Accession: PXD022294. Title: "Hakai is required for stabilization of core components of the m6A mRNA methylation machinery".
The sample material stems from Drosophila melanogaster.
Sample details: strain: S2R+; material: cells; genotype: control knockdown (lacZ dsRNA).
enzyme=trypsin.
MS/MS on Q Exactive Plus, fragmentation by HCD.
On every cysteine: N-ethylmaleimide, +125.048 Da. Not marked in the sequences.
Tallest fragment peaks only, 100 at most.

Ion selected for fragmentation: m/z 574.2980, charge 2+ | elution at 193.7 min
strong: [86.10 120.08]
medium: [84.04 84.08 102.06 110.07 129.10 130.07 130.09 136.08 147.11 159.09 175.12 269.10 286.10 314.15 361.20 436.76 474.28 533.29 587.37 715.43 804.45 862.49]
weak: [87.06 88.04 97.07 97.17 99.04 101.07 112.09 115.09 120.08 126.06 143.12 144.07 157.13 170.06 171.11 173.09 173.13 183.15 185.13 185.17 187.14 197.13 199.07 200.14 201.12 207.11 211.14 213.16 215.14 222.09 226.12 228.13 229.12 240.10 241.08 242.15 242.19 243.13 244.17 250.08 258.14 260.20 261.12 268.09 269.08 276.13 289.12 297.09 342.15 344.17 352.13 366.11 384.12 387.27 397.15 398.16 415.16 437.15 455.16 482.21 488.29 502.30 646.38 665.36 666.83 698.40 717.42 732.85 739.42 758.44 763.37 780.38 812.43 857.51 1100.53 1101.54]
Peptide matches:
  (ac)-ENFQLLWR (80%)
  something unlisted (20%)
Labelled peaks:
| m/z | ion |
|---|---|
| 84.04 | imm(E-H2O) |
| 86.10 | imm(L/I) |
| 87.06 | imm(N) |
| 101.07 | imm(Q) |
| 102.06 | imm(E) |
| 112.09 | imm(R-NH3) |
| 120.08 | imm(F) |
| 144.07 | a1 |
| 159.09 | imm(W) |
| 175.12 | y1 |
| 268.09 | b2-H2O |
| 269.08 | b2-NH3 |
| 286.10 | b2 |
| 344.17 | y2-NH3 |
| 361.20 | y2 |
| 415.16 | b3-H2O |
| 474.28 | y3 |
| 502.30 | internal FQLL |
| 587.37 | y4 |
| 698.40 | y5-NH3 |
| 715.43 | y5 |
| 862.49 | y6 |